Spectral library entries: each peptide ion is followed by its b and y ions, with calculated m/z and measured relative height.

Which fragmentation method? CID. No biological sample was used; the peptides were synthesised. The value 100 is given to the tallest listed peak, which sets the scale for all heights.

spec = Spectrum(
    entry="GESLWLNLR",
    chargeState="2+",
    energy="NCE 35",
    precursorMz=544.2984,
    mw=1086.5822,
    Mz=[175.119, 187.071, 274.103, 288.203, 351.208, 387.187, 402.246, 407.750, 451.266, 515.330, 573.267, 686.351, 701.409, 800.394, 814.493, 901.525, 913.478],
    relInt=[3, 5, 7, 8, 4, 12, 34, 2, 16, 100, 24, 18, 78, 3, 9, 18, 3],
    label=["y1", "b2", "b3", "y2", "y5++", "b4", "y3", "y6++", "y7++", "y4", "b5", "b6", "y5", "b7", "y6", "y7", "b8"]
)

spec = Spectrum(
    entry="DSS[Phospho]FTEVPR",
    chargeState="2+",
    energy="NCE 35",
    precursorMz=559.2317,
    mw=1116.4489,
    Mz=[175.119, 203.066, 272.172, 371.240, 458.202, 500.283, 501.718, 517.133, 601.330, 618.181, 747.223, 748.399, 846.292, 943.344],
    relInt=[7, 1, 86, 48, 1, 29, 100, 13, 35, 3, 9, 59, 15, 2],
    label=["y1", "b2", "y2", "y3", "y7++", "y4", "y8++", "b4", "y5", "b5", "b6", "y6", "b7", "b8"]
)

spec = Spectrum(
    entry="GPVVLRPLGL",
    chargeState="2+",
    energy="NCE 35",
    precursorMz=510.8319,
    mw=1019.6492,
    Mz=[155.081, 189.123, 254.150, 353.218, 399.260, 416.774, 433.795, 445.285, 466.302, 482.321, 555.361, 622.404, 668.445, 719.456, 767.514, 832.540, 866.582, 889.562],
    relInt=[6, 3, 23, 29, 50, 7, 6, 12, 40, 14, 55, 56, 100, 1, 69, 10, 14, 3],
    label=["b2", "y2", "b3", "b4", "y4", "b8++", "y8++", "b9++", "b5", "y9++", "y5", "b6", "y6", "b7", "y7", "b8", "y8", "b9"]
)

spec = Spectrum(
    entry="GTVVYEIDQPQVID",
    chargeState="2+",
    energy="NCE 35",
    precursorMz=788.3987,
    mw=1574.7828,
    Mz=[247.129, 258.145, 346.197, 357.213, 474.256, 520.277, 571.309, 649.319, 699.367, 762.403, 814.394, 877.430, 927.478, 1005.489, 1056.521, 1102.542, 1219.584, 1230.600, 1318.652, 1329.668],
    relInt=[7, 2, 5, 11, 4, 13, 89, 35, 25, 73, 56, 16, 45, 100, 27, 2, 22, 11, 4, 55],
    label=["y2", "b3", "y3", "b4", "y4", "b5", "y5", "b6", "y6", "b7", "y7", "b8", "y8", "b9", "y9", "b10", "y10", "b11", "y11", "b12"]
)

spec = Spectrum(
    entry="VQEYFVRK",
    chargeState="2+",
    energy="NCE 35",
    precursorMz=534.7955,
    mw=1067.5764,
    Mz=[228.134, 303.214, 357.177, 402.282, 421.232, 461.743, 485.261, 520.240, 549.351, 667.309, 712.414, 841.457, 922.478, 969.515],
    relInt=[28, 9, 16, 9, 9, 4, 34, 4, 22, 2, 45, 100, 10, 2],
    label=["b2", "y2", "b3", "y3", "y6++", "b7++", "y7++", "b4", "y4", "b5", "y5", "y6", "b7", "y7"]
)

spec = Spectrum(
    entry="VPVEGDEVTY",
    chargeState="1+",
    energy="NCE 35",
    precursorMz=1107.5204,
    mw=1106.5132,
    Mz=[425.239, 482.261, 597.288, 683.288, 726.330, 812.331, 825.399, 911.399, 926.447, 1008.452],
    relInt=[9, 6, 27, 3, 100, 13, 100, 2, 28, 15],
    label=["b4", "b5", "b6", "y6", "b7", "y7", "b8", "y8", "b9", "y9"]
)

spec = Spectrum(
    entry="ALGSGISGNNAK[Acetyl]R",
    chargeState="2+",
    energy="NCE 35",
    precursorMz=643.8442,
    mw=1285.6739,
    Mz=[242.150, 329.182, 345.224, 386.203, 416.262, 451.246, 479.757, 499.287, 523.273, 530.305, 551.784, 586.320, 608.326, 701.369, 757.384, 788.401, 871.427, 901.485, 942.464, 958.506, 1045.538, 1102.560, 1112.569],
    relInt=[1, 3, 10, 5, 8, 2, 4, 19, 11, 9, 49, 9, 7, 42, 2, 100, 3, 10, 3, 16, 2, 7, 6],
    label=["b3", "b4", "y2", "b5", "y3", "y8++", "y9++", "b6", "y10++", "y4", "y11++", "b7", "y12++", "y6", "b9", "y7", "b10", "y8", "b11", "y9", "y10", "y11", "b12"]
)

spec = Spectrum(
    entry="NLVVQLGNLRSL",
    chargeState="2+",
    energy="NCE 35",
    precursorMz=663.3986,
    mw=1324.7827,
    Mz=[219.134, 228.134, 327.203, 375.235, 386.737, 426.271, 450.767, 488.319, 500.301, 549.835, 554.330, 597.851, 602.362, 606.377, 659.383, 724.435, 772.468, 838.478, 900.526, 951.562, 999.595, 1098.663, 1107.663, 1211.747],
    relInt=[4, 13, 46, 29, 2, 18, 3, 17, 3, 10, 100, 45, 20, 32, 13, 12, 41, 4, 32, 24, 72, 22, 23, 2],
    label=["y2", "b2", "b3", "y3", "y7++", "b4", "y8++", "y4", "y9++", "y10++", "b5", "b11++", "y5", "y11++", "y6", "b7", "y7", "b8", "y8", "b9", "y9", "y10", "b10", "y11"]
)

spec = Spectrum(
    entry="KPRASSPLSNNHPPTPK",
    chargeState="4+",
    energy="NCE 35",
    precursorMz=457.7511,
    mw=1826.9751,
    Mz=[226.155, 244.166, 270.666, 314.182, 345.213, 362.709, 395.714, 401.216, 419.251, 430.562, 442.266, 496.251, 519.788, 528.946, 539.319, 540.325, 552.793, 561.297, 567.301, 576.810, 601.320, 627.357, 645.339],
    relInt=[1, 3, 8, 3, 3, 3, 4, 9, 5, 14, 8, 9, 3, 9, 21, 8, 11, 21, 100, 9, 11, 1, 7],
    label=["b2", "y2", "b5++", "b6++", "y3", "b7++", "y7++", "y11+++", "b8++", "b12+++", "y4", "y9++", "b10++", "b15+++", "y5", "b5", "y10++", "b16+++", "y16+++", "b11++", "y11++", "b6", "b12++"]
)

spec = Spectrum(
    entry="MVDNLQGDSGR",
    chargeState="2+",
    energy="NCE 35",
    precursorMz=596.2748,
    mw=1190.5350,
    Mz=[175.119, 231.116, 232.140, 319.172, 346.143, 434.199, 460.186, 481.220, 491.221, 530.755, 573.270, 619.279, 701.329, 732.363, 758.350, 846.406, 873.377, 960.409, 961.433, 1017.431, 1060.502],
    relInt=[1, 18, 7, 29, 10, 10, 11, 7, 100, 19, 49, 99, 28, 20, 3, 19, 13, 3, 83, 3, 5],
    label=["y1", "b2", "y2", "y3", "b3", "y4", "b4", "y9++", "y5", "y10++", "b5", "y6", "b6", "y7", "b7", "y8", "b8", "b9", "y9", "b10", "y10"]
)

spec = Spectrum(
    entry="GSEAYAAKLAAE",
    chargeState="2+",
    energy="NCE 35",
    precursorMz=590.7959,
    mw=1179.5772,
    Mz=[219.098, 274.103, 290.135, 345.140, 403.219, 418.729, 446.232, 454.248, 481.751, 508.204, 517.269, 518.769, 531.314, 562.285, 579.241, 602.351, 650.278, 673.388, 778.373, 836.451, 891.457, 907.488, 962.494, 1033.531],
    relInt=[33, 3, 5, 12, 21, 2, 2, 2, 15, 33, 28, 9, 52, 13, 19, 42, 31, 64, 19, 41, 20, 12, 100, 54],
    label=["y2", "b3", "y3", "b4", "y4", "y8++", "b9++", "y9++", "b10++", "b5", "b11++", "y10++", "y5", "y11++", "b6", "y6", "b7", "y7", "b8", "y8", "b9", "y9", "b10", "b11"]
)

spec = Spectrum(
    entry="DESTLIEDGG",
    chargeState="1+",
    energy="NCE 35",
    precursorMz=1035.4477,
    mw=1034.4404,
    Mz=[332.109, 433.157, 490.214, 546.241, 603.298, 659.325, 704.346, 788.367, 791.378, 903.394, 920.421, 960.416],
    relInt=[2, 3, 23, 44, 11, 100, 14, 66, 21, 89, 19, 57],
    label=["b3", "b4", "y5", "b5", "y6", "b6", "y7", "b7", "y8", "b8", "y9", "b9"]
)

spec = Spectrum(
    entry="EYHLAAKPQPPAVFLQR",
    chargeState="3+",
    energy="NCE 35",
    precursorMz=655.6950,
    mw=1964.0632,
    Mz=[293.113, 415.748, 416.262, 430.172, 464.274, 519.772, 543.256, 563.330, 568.298, 576.830, 614.293, 616.825, 640.877, 662.398, 676.396, 685.330, 701.878, 711.914, 733.436, 768.456, 775.412, 813.425, 830.488, 831.954, 836.986, 895.983, 910.478, 918.518, 927.541, 1038.537, 1152.652],
    relInt=[1, 2, 2, 13, 82, 5, 11, 10, 7, 19, 8, 2, 22, 4, 28, 4, 2, 100, 2, 66, 8, 2, 18, 11, 10, 1, 4, 2, 30, 8, 5],
    label=["b2", "y7++", "y3", "b3", "y8++", "b9++", "b4", "y4", "b10++", "y10++", "b5", "b11++", "y11++", "y5", "y12++", "b6", "b13++", "y13++", "y6", "y14++", "b14++", "b7", "y7", "b15++", "y15++", "b16++", "b8", "y16++", "y8", "b9", "y10"]
)